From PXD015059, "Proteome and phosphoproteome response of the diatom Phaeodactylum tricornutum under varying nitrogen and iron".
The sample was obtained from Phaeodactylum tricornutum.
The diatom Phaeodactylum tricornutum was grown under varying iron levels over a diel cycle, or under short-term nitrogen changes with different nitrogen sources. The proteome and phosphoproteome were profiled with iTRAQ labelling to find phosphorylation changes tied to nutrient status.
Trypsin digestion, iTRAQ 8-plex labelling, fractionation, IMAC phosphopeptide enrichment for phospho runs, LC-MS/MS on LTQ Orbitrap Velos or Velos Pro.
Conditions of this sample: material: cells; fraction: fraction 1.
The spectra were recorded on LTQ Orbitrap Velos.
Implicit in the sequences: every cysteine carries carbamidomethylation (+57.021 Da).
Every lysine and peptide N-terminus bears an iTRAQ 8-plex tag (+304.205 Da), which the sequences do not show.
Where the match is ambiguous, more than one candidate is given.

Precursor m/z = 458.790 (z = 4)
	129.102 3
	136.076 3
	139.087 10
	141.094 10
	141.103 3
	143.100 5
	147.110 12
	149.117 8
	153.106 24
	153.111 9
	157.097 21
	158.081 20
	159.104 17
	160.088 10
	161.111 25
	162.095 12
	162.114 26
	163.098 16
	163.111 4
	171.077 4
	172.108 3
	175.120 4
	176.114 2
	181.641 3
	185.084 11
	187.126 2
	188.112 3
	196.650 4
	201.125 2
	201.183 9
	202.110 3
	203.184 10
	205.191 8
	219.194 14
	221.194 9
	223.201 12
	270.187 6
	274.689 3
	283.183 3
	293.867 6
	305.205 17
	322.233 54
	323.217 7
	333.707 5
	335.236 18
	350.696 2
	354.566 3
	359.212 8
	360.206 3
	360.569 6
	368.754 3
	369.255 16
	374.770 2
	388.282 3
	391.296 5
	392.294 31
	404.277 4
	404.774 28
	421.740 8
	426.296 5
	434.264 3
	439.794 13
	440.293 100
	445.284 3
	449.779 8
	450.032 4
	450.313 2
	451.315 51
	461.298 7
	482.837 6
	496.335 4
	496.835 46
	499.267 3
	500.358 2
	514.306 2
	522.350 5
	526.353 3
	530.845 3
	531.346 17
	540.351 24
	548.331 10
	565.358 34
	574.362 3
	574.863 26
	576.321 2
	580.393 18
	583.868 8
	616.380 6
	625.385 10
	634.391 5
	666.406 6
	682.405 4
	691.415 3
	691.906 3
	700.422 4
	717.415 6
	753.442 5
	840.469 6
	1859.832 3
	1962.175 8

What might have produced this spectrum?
{"KAAISSTNK": "high"}

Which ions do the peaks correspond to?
{"y1": 451.32, "y2": 565.36, "y2 2+": 283.18, "y3": 666.41, "y3 2+": 333.71, "y4": 753.44, "y5": 840.47, "b1 2+": 369.26, "b2 2+": 404.77, "b3 2+": 440.29, "b4 2+": 496.84, "b5 2+": 540.35, "b6 2+": 583.87, "b7 2+": 634.39, "b8 2+": 691.42, "b5-H2O 2+": 531.35, "b6-H2O 2+": 574.86, "b7-H2O 2+": 625.39, "b8-H2O 2+": 682.41, "b8 2+ M+1": 691.91}

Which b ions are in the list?
b1, b2, b3, b4, b5, b6, b7 and b8.

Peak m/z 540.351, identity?
The peak at m/z 540.351 belongs to b5 2+, i.e. the first 5 residues (KAAIS), charge 2+.